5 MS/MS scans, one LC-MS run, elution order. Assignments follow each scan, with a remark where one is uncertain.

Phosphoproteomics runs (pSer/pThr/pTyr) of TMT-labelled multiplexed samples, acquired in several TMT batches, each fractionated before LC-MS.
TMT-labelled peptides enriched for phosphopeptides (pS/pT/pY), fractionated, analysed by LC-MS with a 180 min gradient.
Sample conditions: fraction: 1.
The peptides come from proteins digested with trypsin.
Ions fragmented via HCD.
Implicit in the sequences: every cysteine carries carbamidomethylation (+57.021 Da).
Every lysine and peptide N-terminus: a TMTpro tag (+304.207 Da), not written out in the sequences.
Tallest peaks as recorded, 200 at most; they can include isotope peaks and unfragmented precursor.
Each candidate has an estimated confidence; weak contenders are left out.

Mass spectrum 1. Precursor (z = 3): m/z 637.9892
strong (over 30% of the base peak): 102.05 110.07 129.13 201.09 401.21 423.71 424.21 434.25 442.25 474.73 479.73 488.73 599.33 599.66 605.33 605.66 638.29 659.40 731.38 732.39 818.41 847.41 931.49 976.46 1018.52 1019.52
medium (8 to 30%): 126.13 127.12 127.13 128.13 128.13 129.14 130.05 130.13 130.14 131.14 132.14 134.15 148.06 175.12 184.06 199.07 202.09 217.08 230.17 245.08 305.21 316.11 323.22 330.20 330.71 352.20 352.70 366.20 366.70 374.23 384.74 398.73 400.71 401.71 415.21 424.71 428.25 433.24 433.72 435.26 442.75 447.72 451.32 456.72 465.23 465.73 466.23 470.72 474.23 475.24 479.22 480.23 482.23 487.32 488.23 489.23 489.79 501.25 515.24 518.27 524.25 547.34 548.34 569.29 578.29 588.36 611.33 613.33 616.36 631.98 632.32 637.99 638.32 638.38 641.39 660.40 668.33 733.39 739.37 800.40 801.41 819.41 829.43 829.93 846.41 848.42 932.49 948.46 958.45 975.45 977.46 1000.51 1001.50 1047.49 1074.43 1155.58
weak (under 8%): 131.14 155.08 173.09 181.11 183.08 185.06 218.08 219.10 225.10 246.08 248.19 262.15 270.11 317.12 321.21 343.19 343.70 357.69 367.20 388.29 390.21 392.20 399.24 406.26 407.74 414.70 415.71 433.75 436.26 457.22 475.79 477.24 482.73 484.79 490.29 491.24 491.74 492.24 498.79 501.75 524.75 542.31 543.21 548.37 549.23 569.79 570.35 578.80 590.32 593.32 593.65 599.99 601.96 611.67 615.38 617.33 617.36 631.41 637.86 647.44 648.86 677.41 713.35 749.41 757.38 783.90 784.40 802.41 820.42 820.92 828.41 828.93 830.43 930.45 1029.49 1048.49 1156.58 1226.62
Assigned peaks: 175.12 y1+, 262.15 y2+, 390.21 y3+, 518.27 y4+, 617.33 y5+, 818.41 y7+, 931.49 y8+, 1018.52 y9+, 1155.58 y10+, 578.29 y10++, 1226.62 y11+, 757.38 b4+, 447.72 b5++, 491.24 b6++, 599.33 y5-H2O+, 800.40 y7-H2O+, 1000.51 y9-H2O+, 1001.50 y9-NH3+, 569.29 y10-H2O++, 487.32 b2-H3PO4+, 588.36 b3-H3PO4+, 668.33 b3-H2O+, 659.40 b4-H3PO4+, 739.37 b4-H2O+, 398.73 b5-H3PO4++, 442.25 b6-H3PO4++, 482.23 b6-H2O++, 498.79 b7-H3PO4++, 542.31 b8-H3PO4++, 648.86 b10-H3PO4++, 605.33 precursor-H3PO4+++, 631.98 precursor-H2O+++, 637.99 precursor+++, 110.07 immonium H, 305.21 cleaved tag, 126.13 tag reporter, 127.12 tag reporter, 127.13 tag reporter, 128.13 tag reporter, 128.13 tag reporter, 129.13 tag reporter, 129.14 tag reporter, 130.13 tag reporter, 130.14 tag reporter, 131.14 tag reporter, 131.14 tag reporter, 132.14 tag reporter, 134.15 tag reporter, 399.24 b5-H3PO4++ M+1, 442.75 b6-H3PO4++ M+1, 482.73 b6-H2O++ M+1, 491.74 b6++ M+1, 492.24 b6++ M+2, 569.79 y10-H2O++ M+1, 578.80 y10++ M+1, 605.66 precursor-H3PO4+++ M+1, 632.32 precursor-H2O+++ M+1, 638.32 precursor+++ M+1, 660.40 b4-H3PO4+ M+1, 819.41 y7+ M+1, 932.49 y8+ M+1, 1019.52 y9+ M+1, 1156.58 y10+ M+1
Proposed sequence: S(ph)LTAHSISNVQQSR
Assignment confidence: 98%

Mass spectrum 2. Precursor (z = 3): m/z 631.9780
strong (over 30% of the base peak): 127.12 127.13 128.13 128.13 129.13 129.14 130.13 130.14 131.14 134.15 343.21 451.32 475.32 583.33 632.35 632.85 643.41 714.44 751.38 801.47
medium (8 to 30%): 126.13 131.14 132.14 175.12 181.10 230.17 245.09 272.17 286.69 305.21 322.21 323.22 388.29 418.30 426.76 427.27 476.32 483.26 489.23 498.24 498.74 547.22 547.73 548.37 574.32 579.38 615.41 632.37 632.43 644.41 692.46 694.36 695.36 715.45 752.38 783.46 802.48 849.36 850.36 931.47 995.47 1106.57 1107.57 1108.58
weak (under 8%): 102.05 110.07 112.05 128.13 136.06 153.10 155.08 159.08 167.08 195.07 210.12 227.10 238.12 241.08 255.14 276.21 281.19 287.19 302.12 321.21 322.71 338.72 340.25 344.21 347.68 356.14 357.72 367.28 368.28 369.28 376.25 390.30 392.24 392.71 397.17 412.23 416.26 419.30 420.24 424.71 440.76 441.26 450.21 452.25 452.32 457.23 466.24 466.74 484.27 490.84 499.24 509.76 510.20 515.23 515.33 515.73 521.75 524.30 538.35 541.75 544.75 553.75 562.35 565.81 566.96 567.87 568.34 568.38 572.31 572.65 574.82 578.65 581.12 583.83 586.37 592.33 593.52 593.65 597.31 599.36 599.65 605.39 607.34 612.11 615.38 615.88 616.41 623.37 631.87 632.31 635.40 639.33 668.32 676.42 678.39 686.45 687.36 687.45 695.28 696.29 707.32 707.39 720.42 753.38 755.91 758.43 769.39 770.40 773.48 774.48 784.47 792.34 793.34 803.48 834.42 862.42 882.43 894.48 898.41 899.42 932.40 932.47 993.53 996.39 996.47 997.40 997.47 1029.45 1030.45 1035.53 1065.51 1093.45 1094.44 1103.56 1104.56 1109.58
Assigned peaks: 175.12 y1+, 343.21 y3+, 510.20 y4+, 695.28 y6+, 792.34 y7+, 849.36 y8+, 996.39 y9+, 1093.45 y10+, 547.22 y10++, 418.30 b1+, 475.32 b2+, 643.41 b4+, 714.44 b5+, 801.47 b6+, 412.23 y4-H3PO4+, 483.26 y5-H3PO4+, 597.31 y6-H3PO4+, 694.36 y7-H3PO4+, 347.68 y7-H3PO4++, 751.38 y8-H3PO4+, 898.41 y9-H3PO4+, 932.40 y9-CH4SO+, 995.47 y10-H3PO4+, 1029.45 y10-CH4SO+, 498.24 y10-H3PO4++, 515.23 y10-CH4SO++, 541.75 y11-H3PO4++, 783.46 b6-H2O+, 390.30 a1+, 615.41 a4+, 686.45 a5+, 773.48 a6+, 155.08 internal GP, 159.08 internal AS, 245.09 internal PM(ox), 302.12 internal PM(ox)G, 305.21 cleaved tag, 126.13 tag reporter, 127.12 tag reporter, 127.13 tag reporter, 128.13 tag reporter, 128.13 tag reporter, 128.13 tag reporter, 129.13 tag reporter, 129.14 tag reporter, 130.13 tag reporter, 130.14 tag reporter, 131.14 tag reporter, 131.14 tag reporter, 132.14 tag reporter, 134.15 tag reporter, 344.21 y3+ M+1, 419.30 b1+ M+1, 476.32 b2+ M+1, 484.27 y5-H3PO4+ M+1, 498.74 y10-H3PO4++ M+1, 499.24 y10-H3PO4++ M+2, 515.73 y10-CH4SO++ M+1, 616.41 a4+ M+1, 644.41 b4+ M+1, 687.45 a5+ M+1, 695.36 y7-H3PO4+ M+1, 696.29 y6+ M+1, 715.45 b5+ M+1, 752.38 y8-H3PO4+ M+1, 753.38 y8-H3PO4+ M+2, 774.48 a6+ M+1, 784.47 b6-H2O+ M+1, 793.34 y7+ M+1, 802.48 b6+ M+1, 803.48 b6+ M+2, 850.36 y8+ M+1, 996.47 y10-H3PO4+ M+1, 997.40 y9+ M+1, 997.47 y10-H3PO4+ M+2, 1030.45 y10-CH4SO+ M+1
Proposed sequence: LGPAASPM(ox)GPNAS(ph)PAR
Assignment confidence: 99%

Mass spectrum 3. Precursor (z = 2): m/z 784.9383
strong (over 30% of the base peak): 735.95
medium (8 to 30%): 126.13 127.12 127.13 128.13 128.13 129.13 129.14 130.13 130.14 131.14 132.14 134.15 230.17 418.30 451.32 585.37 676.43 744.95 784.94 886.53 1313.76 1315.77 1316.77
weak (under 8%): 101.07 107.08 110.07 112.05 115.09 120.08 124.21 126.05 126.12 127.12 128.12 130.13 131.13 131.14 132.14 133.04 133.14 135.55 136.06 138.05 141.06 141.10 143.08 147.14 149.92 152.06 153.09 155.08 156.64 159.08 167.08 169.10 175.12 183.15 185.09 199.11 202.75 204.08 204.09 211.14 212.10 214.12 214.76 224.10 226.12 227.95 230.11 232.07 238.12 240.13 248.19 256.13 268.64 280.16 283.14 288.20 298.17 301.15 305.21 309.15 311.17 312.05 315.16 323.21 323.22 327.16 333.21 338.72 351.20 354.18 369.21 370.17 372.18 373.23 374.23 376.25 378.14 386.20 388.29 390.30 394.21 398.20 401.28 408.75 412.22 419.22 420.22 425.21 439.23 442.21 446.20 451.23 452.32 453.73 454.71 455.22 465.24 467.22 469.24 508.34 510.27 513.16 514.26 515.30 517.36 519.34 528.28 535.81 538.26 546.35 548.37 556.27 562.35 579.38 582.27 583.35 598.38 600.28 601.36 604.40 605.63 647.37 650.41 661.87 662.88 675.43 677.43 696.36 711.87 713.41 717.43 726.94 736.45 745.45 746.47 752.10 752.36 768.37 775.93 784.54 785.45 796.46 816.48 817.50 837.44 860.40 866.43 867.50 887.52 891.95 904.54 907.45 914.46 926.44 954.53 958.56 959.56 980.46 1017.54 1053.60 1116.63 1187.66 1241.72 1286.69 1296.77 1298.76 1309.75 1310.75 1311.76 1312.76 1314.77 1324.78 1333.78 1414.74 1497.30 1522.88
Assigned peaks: 175.12 y1+, 288.20 y2+, 401.28 y3+, 585.37 y5+, 752.36 y6+, 418.30 b1+, 517.36 b2+, 604.40 b3+, 675.43 b4+, 746.47 b5+, 817.50 b6+, 796.46 y8-H3PO4+, 867.50 y9-H3PO4+, 954.53 y10-H3PO4+, 1053.60 y11-H3PO4+, 886.53 b7-H3PO4+, 1296.77 b11-H3PO4+, 390.30 a1+, 735.95 precursor-H3PO4++, 775.93 precursor-H2O++, 784.94 precursor++, 115.09 internal AA-CO, 141.06 internal SA-H2O, 143.08 internal AA, 159.08 internal SA, 167.08 internal PS-H2O, 185.09 internal PS, 212.10 internal SAA-H2O, 214.12 internal AAA, 230.11 internal SAA, 280.16 internal PSL-H2O, 298.17 internal PSL, 301.15 internal SAAA, 305.21 cleaved tag, 126.12 tag reporter, 126.13 tag reporter, 127.12 tag reporter, 127.12 tag reporter, 127.13 tag reporter, 128.12 tag reporter, 128.13 tag reporter, 128.13 tag reporter, 129.13 tag reporter, 129.14 tag reporter, 130.13 tag reporter, 130.13 tag reporter, 130.14 tag reporter, 131.13 tag reporter, 131.14 tag reporter, 131.14 tag reporter, 132.14 tag reporter, 132.14 tag reporter, 133.14 tag reporter, 134.15 tag reporter, 736.45 precursor-H3PO4++ M+1, 887.52 b7-H3PO4+ M+1
Proposed sequence: LVSAAAS(ph)PSLIR
Assignment confidence: 98%

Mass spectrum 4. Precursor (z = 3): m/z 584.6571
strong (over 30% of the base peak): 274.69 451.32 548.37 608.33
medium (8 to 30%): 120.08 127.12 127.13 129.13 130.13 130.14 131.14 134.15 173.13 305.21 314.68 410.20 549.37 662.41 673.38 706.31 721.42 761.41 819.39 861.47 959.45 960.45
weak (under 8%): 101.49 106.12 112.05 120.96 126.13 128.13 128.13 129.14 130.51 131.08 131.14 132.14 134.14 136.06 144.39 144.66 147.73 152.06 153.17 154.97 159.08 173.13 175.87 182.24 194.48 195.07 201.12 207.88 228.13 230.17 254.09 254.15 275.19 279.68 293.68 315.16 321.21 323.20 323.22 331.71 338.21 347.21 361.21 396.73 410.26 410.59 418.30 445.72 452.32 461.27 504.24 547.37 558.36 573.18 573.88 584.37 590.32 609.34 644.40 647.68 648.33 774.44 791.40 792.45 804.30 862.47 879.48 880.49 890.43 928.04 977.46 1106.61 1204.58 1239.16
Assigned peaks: 451.32 y1+, 548.37 y2+, 274.69 y2++, 662.41 y3+, 331.71 y3++, 706.31 b3+, 819.39 b4+, 890.43 b5+, 977.46 b6+, 1204.58 b8+, 644.40 y3-H2O+, 323.20 y3-NH3++, 461.27 b2-H3PO4+, 608.33 b3-H3PO4+, 721.42 b4-H3PO4+, 792.45 b5-H3PO4+, 879.48 b6-H3PO4+, 959.45 b6-H2O+, 1106.61 b8-H3PO4+, 791.40 a4+, 131.08 internal AS-CO, 159.08 internal AS, 173.13 internal SL-CO, 201.12 internal SL, 228.13 internal LN, 315.16 internal SLN, 120.08 immonium F, 305.21 cleaved tag, 126.13 tag reporter, 127.12 tag reporter, 127.13 tag reporter, 128.13 tag reporter, 128.13 tag reporter, 129.13 tag reporter, 129.14 tag reporter, 130.13 tag reporter, 130.14 tag reporter, 131.14 tag reporter, 131.14 tag reporter, 132.14 tag reporter, 134.14 tag reporter, 134.15 tag reporter, 275.19 y2++ M+1, 452.32 y1+ M+1, 549.37 y2+ M+1, 609.34 b3-H3PO4+ M+1, 880.49 b6-H3PO4+ M+1, 960.45 b6-H2O+ M+1
Proposed sequence: SS(ph)FLASLNPK
Assignment confidence: 55%
Alternatives: S(ph)SFLASLNPK 45%
The peaks do not settle the modification site.

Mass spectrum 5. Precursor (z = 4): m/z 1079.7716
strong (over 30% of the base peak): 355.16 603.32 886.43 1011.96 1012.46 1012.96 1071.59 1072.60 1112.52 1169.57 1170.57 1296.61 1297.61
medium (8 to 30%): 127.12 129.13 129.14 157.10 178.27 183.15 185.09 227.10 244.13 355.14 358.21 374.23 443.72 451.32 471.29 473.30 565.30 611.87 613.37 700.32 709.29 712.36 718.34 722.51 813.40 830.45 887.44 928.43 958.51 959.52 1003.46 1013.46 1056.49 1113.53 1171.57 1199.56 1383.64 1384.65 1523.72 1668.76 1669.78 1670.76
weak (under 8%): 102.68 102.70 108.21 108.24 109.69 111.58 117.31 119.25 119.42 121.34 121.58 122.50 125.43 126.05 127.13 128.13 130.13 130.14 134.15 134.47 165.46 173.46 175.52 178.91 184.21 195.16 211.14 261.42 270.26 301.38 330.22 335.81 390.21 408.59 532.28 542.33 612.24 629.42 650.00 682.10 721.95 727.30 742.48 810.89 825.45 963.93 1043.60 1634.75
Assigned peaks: 390.21 y4+, 532.28 y6+, 603.32 y7+, 718.34 y8+, 886.43 y10+, 443.72 y10++, 1112.52 y12+, 1199.56 y13+, 1296.61 y14+, 1383.64 y15+, 1668.76 y18+, 1011.96 y21++, 700.32 b3+, 813.40 b4+, 928.43 b5+, 1056.49 b6+, 1169.57 b7+, 1523.72 b10+, 473.30 b2-H3PO4+, 830.45 b5-H3PO4+, 958.51 b6-H3PO4+, 1071.59 b7-H3PO4+, 157.10 internal SP-CO, 183.15 internal LP-CO, 185.09 internal SP, 211.14 internal LP, 227.10 internal PE, 355.14 internal PPC, 355.16 internal PEQ, 358.21 internal PLF, 471.29 internal PLFL, 542.33 internal PLFLA, 565.30 internal PEQPL, 613.37 internal PLFLAA, 712.36 internal PEQPLF, 127.12 tag reporter, 127.13 tag reporter, 128.13 tag reporter, 129.13 tag reporter, 129.14 tag reporter, 130.13 tag reporter, 130.14 tag reporter, 134.15 tag reporter, 887.44 y10+ M+1, 959.52 b6-H3PO4+ M+1, 1012.46 y21++ M+1, 1012.96 y21++ M+2, 1013.46 y21++ M+3, 1072.60 b7-H3PO4+ M+1, 1113.53 y12+ M+1, 1170.57 b7+ M+1, 1171.57 b7+ M+2, 1297.61 y14+ M+1, 1384.65 y15+ M+1
Proposed sequence: S(ph)VELDQLPEQPLFLAAASPPCPSTSPSPEPADAAAGASR
Assignment confidence: 85%